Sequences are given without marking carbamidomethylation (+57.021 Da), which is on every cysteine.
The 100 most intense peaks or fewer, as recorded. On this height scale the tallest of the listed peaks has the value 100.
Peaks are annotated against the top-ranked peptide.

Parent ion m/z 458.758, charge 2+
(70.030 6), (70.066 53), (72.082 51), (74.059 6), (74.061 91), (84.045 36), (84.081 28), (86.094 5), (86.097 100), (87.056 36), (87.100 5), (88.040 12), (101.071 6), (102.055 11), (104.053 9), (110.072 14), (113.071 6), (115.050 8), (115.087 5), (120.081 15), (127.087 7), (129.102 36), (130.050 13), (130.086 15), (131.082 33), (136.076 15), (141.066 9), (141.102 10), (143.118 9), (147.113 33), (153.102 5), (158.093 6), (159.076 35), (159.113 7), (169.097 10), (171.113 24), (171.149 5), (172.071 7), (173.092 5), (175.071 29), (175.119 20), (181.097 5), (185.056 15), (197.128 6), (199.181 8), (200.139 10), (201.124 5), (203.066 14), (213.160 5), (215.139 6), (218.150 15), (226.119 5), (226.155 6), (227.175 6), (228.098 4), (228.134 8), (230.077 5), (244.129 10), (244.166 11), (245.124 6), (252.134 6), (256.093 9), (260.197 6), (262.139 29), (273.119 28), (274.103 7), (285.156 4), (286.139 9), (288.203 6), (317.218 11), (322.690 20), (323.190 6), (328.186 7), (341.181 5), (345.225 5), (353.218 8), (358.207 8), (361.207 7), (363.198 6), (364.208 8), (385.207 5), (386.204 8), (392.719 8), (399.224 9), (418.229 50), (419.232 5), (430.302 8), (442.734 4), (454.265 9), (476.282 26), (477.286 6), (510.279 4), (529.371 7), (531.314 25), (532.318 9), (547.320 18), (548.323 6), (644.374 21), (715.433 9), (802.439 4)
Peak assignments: 72.082 (immonium V) | 74.061 (a1) | 84.081 (immonium K-NH3) | 86.097 (immonium L/I) | 87.056 (immonium N) | 87.100 (immonium L/I+i) | 88.040 (immonium D) | 129.102 (y1-H2O) | 130.086 (y1-NH3) | 131.082 (a2) | 141.066 (b2-H2O) | 147.113 (y1) | 159.076 (b2) | 244.129 (y2-H2O) | 245.124 (a3) | 256.093 (b3-NH3) | 262.139 (y2) | 273.119 (b3) | 285.156 (int GNL) | 358.207 (a4) | 361.207 (y3) | 385.207 (int IGVD) | 386.204 (b4) | 418.229 (y4) | 419.232 (y4+i) | 531.314 (y5) | 532.318 (y5+i)
Candidate: TGNLIGVDK [0.99]
Mods: none
Molecular formula: C39H69N11O14
Bond coverage: 7 of 8
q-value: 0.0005
Organism: Dicentrarchus labrax
Order taken from the database: T1-G2

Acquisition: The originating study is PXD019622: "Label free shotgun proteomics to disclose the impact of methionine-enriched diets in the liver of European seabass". organism=Dicentrarchus labrax. Sample conditions: material: liver; time: 85 days of feeding. Digestion protease: trypsin. Mass spectrometer used: Q Exactive.